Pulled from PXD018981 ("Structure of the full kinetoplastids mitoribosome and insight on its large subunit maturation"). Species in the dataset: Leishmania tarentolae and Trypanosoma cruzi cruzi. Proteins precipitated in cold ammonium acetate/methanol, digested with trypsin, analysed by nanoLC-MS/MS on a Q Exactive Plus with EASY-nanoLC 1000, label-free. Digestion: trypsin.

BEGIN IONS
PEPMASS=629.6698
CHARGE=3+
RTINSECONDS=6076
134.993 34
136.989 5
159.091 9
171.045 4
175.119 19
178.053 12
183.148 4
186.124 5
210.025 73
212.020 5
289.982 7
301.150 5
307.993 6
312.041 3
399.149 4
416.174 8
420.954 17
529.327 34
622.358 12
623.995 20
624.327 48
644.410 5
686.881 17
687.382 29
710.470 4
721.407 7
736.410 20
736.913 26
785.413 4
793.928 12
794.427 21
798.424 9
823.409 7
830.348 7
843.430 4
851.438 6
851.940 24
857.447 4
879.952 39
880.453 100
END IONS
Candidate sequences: {"KGDDVEADLSGRLVSAVR": "very high, 99%"}
Modified residues: none
Calculated monoisotopic mass: 1885.9858 Da
Precursor error: +1.0 ppm
Cleavages seen: 9 of 17
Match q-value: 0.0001
Precursor neutral mass: 1885.988 Da
Order not fixed by the main ion series: A7-D8, L9-R12, L13-V17
Fragment ions: 175.119 [y1], 186.124 [b2], 301.150 [b3], 399.149 [b4-17], 416.174 [b4], 529.327 [y10^2], 622.358 [y12^2], 623.995 [p-17^3], 644.410 [y6], 686.881 [y13^2], 687.382 [y13^2 M+1], 736.410 [y14^2], 736.913 [y14^2 M+1], 785.413 [y15-17^2], 793.928 [y15^2], 794.427 [y15^2 M+1], 830.348 [b8], 851.438 [y16^2], 879.952 [y17^2]